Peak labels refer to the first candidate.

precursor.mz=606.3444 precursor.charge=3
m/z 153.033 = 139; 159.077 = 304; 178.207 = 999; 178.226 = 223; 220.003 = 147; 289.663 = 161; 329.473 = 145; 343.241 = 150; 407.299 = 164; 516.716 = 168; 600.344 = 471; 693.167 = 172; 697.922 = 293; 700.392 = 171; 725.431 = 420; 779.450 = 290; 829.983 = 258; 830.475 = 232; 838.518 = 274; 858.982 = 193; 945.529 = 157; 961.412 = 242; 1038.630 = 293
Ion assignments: y7 (725.431), y8 +L (838.518), y10 +TV (1038.630), y13++ +DLK (697.922), y14++ +Y (779.450), y15++ +T (829.983), b2 +TG (159.077), b13++ (700.392), prec-H2O+++ (600.344)
Best hit: TGTYDLKTVLGHLGITK
Confidence in the match: fairly high
Other candidates: none
Mods: none; Error: +1.1 ppm; Order not shown by the fragments: T1-G2, D5-K7, T8-V9, G11-L13, G14-K17

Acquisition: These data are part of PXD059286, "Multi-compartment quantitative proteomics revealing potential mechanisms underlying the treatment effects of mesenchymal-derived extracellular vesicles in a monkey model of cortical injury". The origin of the sample is Macaca mulatta. The sample: material: depleted plasma; health: cortical injury of primary motor cortex; time: 14 days after injury (before second infusion). Proteolytic enzyme: trypsin. Fragmentation was carried out by HCD, with Orbitrap Fusion Lumos as the instrument.